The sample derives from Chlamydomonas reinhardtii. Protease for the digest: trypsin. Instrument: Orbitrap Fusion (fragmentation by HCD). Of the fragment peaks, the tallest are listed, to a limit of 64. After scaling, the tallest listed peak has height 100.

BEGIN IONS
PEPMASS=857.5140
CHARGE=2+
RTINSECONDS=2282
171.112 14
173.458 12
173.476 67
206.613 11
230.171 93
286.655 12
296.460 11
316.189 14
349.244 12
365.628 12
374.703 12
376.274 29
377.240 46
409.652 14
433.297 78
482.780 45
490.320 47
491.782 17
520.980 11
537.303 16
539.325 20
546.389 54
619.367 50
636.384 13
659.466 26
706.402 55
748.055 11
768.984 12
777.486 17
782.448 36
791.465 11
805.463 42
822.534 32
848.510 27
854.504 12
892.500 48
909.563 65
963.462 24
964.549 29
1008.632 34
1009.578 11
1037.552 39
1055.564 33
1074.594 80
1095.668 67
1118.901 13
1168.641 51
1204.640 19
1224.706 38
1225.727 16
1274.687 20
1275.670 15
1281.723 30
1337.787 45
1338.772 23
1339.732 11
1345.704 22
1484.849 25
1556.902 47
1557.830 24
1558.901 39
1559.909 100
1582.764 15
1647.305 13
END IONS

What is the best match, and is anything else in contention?
[TMT6plex]-FLESVSYLLGK[TMT6plex]
Estimated confidence: confident, 99%

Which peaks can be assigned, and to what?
{"171.11": "int(LG)", "230.17": "cleaved tag", "349.24": "a1", "376.27": "y1", "377.24": "b1", "433.30": "y2", "490.32": "b2", "539.33": "y8-H2O++", "546.39": "y3", "619.37": "b3", "659.47": "y4", "706.40": "b4", "805.46": "b5", "822.53": "y5", "848.51": "prec-H2O++", "892.50": "b6", "909.56": "y6", "1008.63": "y7", "1037.55": "b7-H2O", "1055.56": "b7", "1095.67": "y8", "1168.64": "b8", "1224.71": "y9", "1281.72": "b9", "1337.79": "y10", "1338.77": "b10"}

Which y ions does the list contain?
y1, y2, y3, y4, y5, y6, y7, y8, y9 and y10.